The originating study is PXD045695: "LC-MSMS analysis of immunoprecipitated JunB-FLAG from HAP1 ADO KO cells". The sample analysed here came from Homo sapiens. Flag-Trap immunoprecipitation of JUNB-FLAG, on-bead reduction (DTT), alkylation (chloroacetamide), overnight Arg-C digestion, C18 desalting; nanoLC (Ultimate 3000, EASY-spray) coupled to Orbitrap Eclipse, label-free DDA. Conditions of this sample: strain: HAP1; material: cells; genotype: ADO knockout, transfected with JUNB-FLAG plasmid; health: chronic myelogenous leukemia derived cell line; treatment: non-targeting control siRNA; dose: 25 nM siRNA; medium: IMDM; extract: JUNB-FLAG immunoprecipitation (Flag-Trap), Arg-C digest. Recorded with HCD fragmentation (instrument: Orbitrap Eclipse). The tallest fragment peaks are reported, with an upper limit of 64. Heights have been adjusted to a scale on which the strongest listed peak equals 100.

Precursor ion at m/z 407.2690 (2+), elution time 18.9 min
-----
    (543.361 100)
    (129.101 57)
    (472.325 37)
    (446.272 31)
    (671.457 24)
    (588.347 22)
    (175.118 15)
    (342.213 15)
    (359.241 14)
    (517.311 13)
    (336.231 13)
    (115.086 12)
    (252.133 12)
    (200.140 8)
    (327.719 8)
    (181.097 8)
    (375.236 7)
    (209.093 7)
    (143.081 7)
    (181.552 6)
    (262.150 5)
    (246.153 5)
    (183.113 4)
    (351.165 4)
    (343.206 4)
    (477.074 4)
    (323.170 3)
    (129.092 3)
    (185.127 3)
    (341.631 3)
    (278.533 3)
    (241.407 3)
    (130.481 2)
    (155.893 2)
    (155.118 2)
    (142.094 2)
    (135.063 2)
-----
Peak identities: 175.118 y1+ +R, 246.153 y2+ +A, 359.241 y3+ +L, 472.325 y4+ +L, 543.361 y5+ +A, 671.457 y6+ +K, 336.231 y6++, 143.081 b2+ +AA, 342.213 b4+ +KA, 327.719 y6-NH3++, 115.086 a2+, 185.127 int(AL), 200.140 int(AK)
ID: AAKALLAR (99%)
Modifications: none | Molecular formula: C36H68N12O9 | Calculated monoisotopic mass: 812.5232 Da | Mass error: +0.3 ppm | Intensity explained: 56% | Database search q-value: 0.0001 | From protein: Glutamate--cysteine ligase regulatory subunit (GCLM, P48507) | Location: 7-14 | Taxon: Homo sapiens | Precursor neutral mass: 812.523 Da